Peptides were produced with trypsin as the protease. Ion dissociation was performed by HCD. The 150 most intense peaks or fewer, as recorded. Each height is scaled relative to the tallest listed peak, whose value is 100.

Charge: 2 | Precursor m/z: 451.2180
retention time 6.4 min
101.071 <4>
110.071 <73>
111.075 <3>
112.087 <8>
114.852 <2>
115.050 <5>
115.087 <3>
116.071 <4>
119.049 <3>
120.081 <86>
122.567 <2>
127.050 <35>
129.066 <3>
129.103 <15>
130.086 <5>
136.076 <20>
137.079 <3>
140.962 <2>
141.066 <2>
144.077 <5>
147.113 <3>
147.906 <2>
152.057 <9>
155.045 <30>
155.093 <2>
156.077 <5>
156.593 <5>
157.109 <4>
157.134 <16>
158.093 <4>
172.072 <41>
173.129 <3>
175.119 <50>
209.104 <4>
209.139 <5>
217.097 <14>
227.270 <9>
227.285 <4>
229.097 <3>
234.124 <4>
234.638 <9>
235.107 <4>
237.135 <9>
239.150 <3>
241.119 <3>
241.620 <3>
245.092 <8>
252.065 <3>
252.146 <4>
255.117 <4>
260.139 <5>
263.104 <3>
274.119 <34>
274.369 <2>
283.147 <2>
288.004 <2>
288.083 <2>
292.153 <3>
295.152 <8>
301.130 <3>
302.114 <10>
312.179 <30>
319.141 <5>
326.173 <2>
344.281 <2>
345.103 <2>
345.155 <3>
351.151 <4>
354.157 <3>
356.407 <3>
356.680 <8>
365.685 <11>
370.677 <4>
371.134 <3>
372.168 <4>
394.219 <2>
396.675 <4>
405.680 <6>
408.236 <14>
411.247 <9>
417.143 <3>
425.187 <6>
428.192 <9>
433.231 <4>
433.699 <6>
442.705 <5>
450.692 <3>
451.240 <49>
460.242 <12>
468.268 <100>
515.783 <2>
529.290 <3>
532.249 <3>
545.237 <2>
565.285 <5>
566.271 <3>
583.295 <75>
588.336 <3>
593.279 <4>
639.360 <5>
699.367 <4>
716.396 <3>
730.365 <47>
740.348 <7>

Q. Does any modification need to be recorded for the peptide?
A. No.

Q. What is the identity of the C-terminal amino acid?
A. That is arginine (R).

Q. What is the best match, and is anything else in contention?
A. GNFDGVHR [0.99]

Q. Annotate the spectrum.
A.
175.119 → y_1
312.179 → y_2
411.247 → y_3
468.268 → y_4
234.638 → y_4^2+
583.295 → y_5
292.153 → y_5^2+
730.365 → y_6
365.685 → y_6^2+
172.072 → b_2
319.141 → b_3
157.109 → y_1-18
158.093 → y_1-17
295.152 → y_2-17
394.219 → y_3-17
565.285 → y_5-18
566.271 → y_5-17
283.147 → y_5-18^2+
356.680 → y_6-18^2+
155.045 → b_2-17
301.130 → b_3-18
302.114 → b_3-17
417.143 → b_4-17
144.077 → a_2
442.705 → precursor-17^2+
209.139 → internal VH-28
235.107 → internal FD-28
237.135 → internal VH
263.104 → internal FD
110.071 → H immonium
112.087 → R-17 immonium
120.081 → F immonium
111.075 → H immonium iso1

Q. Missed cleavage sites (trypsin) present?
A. No, none.